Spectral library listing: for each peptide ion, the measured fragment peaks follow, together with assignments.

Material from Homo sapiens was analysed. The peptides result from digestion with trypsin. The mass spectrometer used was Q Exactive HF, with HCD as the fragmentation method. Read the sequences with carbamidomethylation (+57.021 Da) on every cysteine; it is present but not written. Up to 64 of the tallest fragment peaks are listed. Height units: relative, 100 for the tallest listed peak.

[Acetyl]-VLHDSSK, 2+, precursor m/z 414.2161
120.081(2)|129.065(3)|129.102(100) = y1-H2O+|130.086(8) = y1-NH3+|136.076(12)|141.102(1)|142.086(3) = b1+|147.113(9) = y1+|
156.077(1)|158.092(3)|166.061(2)|169.097(4)|171.113(1)|175.087(2)|175.119(15)|197.128(8)|
199.107(1)|213.087(1)|213.123(1)|215.139(19)|223.155(1)|225.123(1)|228.650(4)|229.038(2)|
234.145(2) = y2+|242.186(2)|243.134(1)|244.166(1)|251.150(4)|253.093(4)|271.177(2)|282.182(1)|
284.183(3)|287.135(9) = y5++|288.202(2)|292.697(6)|321.176(4) = y3+|326.965(2)|343.677(7) = y6++|344.976(8)|
355.123(1)|359.240(4)|366.177(2)|392.230(1) = b3+|404.755(15)|418.192(1) = y4-H2O+|427.157(1)|436.204(6) = y4+|
439.266(5)|445.166(2)|453.209(1)|456.292(87)|507.257(2) = b4+|510.230(1)|534.265(1)|555.251(2) = y5-H2O+|
573.263(10) = y5+|584.387(17)|650.285(3)|686.346(6) = y6+|714.287(1)
Confidence: 0.90

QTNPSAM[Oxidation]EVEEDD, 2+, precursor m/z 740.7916
127.039(5)|129.102(13)|134.045(30) = y1+|136.062(12)|136.076(8)|143.082(9)|147.113(6)|149.045(34)|
152.057(20)|167.055(26)|175.119(9)|185.092(5)|201.124(7)|212.103(8) = b2-H2O+|213.088(10) = b2-NH3+|214.035(5)|
221.084(15)|225.043(15)|227.067(7)|228.201(5)|229.119(8)|230.114(11) = b2+|231.061(7) = y2-H2O+|239.095(16)|
241.082(16)|249.072(31) = y2+|259.092(12)|277.086(9)|281.051(33)|285.010(9)|299.062(100)|326.148(5) = b3-H2O+|
327.131(6) = b3-NH3+|341.017(20)|344.976(25)|355.069(20)|356.109(15)|359.028(49)|360.104(7) = y3-H2O+|373.662(7)|
376.154(6)|378.115(6) = y3+|403.165(8)|415.037(35)|429.090(6)|438.182(6)|440.263(7)|532.205(15)|
581.267(5) = b6-H2O+|599.281(7) = b6+|631.277(12)|656.236(9)|665.239(12)|676.158(7)|678.245(13)|687.253(15)|
700.260(7)|709.265(10)|709.766(12)|719.252(9)|746.316(8) = b7+|857.341(6) = b8-H2O+|875.358(10) = b8+|980.513(10)
Confidence: 0.99